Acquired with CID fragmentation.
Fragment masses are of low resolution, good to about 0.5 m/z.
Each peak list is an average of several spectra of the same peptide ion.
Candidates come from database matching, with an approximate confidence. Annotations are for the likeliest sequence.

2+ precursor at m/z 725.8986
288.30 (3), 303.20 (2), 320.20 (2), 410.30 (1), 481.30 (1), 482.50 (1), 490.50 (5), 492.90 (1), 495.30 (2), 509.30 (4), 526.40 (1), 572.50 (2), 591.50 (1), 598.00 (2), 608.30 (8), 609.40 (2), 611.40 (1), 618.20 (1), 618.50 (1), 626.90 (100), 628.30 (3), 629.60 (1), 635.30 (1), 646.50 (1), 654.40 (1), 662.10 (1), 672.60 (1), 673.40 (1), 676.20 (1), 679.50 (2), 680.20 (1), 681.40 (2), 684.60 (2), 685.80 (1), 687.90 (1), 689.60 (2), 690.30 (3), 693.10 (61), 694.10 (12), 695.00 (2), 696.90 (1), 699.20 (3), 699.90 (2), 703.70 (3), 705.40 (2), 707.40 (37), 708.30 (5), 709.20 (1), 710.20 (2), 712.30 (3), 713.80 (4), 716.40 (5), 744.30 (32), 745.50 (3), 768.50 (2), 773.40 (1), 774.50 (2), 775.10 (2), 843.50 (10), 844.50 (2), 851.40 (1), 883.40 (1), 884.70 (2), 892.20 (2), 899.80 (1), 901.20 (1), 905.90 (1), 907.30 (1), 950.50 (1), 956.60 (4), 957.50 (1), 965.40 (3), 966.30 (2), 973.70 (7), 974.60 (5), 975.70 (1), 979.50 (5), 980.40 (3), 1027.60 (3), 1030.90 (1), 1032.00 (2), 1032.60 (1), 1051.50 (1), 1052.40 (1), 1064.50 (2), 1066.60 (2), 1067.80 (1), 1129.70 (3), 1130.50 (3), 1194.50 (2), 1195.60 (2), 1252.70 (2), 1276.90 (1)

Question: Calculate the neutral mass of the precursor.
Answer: Neutral mass: 1449.783 Da; formula: (m/z − 1.00728) × 2.

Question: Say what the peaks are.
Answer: 288.30 y2 | 744.30 y6 | 843.50 y7 | 956.60 y8 | 1027.60 y9 | 626.90 y11^2+ | 608.30 b6 | 707.40 b7 | 689.60 b7-18 | 679.50 a7 | 609.40 b6 M+1 | 708.30 b7 M+1 | 844.50 y7 M+1 | 957.50 y8 M+1

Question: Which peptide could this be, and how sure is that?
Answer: VVPQALVPEDDIR
Certainty: almost certain

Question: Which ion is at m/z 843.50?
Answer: m/z 843.50: y7, the last 7 residues (VPEDDIR), charge 1+.

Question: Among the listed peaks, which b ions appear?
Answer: b6 and b7.